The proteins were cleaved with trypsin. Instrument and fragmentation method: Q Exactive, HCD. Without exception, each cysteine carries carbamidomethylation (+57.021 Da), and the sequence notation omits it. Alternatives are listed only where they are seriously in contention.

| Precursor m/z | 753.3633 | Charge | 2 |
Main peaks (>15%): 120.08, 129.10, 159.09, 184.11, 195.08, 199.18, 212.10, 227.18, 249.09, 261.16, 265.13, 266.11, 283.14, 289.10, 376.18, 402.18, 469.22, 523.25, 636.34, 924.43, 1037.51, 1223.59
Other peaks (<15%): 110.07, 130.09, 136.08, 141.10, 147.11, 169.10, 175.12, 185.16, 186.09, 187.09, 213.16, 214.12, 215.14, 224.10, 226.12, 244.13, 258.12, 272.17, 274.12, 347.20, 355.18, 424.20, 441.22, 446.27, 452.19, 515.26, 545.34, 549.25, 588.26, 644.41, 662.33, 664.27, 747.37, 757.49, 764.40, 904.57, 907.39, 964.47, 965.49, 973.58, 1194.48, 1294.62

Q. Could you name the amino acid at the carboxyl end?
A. The residue is lysine (K).

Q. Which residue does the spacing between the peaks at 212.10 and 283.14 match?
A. Peak-to-peak difference 71.04; matches alanine (A), residue mass 71.04.

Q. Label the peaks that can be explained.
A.
y1 147.11
y2 261.16
y3 376.18
y4 523.25
y5 636.34
y6 764.40
y7 924.43
y8 1037.51
y9 1223.59
y10 1294.62
b2 212.10
b3 283.14
b4 469.22
y1-H2O 129.10
y1-NH3 130.09
y2-NH3 244.13
y6-NH3 747.37
y7-NH3 907.39
b2-NH3 195.08
b3-H2O 265.13
b3-NH3 266.11
b4-NH3 452.19
a2 184.11
a4 441.22
int PA-CO 141.10
int PA 169.10
int AW 258.12
int IC 274.12
int CQ 289.10
int PAW 355.18
int ICQ 402.18
int ICQL 515.26
int CQLF 549.25
int WICQ 588.26
Imm-F 120.08
Imm-W 159.09

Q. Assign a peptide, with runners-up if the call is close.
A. NPAWICQLFDNK
Probability: 99%

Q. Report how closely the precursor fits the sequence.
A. By calculation the m/z is 753.3639, which means an error of -0.8 ppm.

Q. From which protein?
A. Endonuclease domain-containing 1 protein-like (LOC100228705, A0A674GWG4), residues 46 to 57.